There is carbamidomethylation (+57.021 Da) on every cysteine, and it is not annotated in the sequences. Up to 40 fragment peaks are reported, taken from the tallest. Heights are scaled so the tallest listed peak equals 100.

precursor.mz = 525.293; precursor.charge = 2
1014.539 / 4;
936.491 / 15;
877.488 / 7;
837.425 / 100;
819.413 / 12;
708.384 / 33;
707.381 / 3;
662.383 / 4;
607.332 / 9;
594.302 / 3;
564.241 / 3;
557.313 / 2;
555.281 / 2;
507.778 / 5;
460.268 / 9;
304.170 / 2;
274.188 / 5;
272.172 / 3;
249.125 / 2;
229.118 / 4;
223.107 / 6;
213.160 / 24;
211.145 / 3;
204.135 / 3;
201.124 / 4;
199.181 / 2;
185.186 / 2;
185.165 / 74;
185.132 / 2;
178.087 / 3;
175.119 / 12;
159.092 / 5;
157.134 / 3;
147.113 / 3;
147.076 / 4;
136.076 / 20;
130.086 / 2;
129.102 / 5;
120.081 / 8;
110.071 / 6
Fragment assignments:
imm. F	120.081
imm. W	159.092
y1	175.119
a2	185.165
internal-VE-CO	201.124
b2	213.160
internal-VE	229.118
internal-TF	249.125
y2	274.188
y4²⁺	304.170
y3	460.268
internal-ETFW	564.241
y4	607.332
y5	708.384
y6-H2O	819.413
y6	837.425
y7	936.491
Rank 1: LVETFWVR (almost certain)
Modified residues: none | Calculated mass: 1048.5706 Da | Explained intensity: 77% | Backbone bonds with an ion: 7 of 7 | Observed mass: 1048.571 Da | Order not shown by the fragments: none

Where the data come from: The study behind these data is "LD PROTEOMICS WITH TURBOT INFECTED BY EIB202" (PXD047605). Taxonomy: Scophthalmus maximus. The sample: material: liver lipid droplets; time: 48 hours post-injection; treatment: PBS injection (control). Enzyme used for proteolysis: trypsin. These are HCD spectra acquired on Q Exactive HF.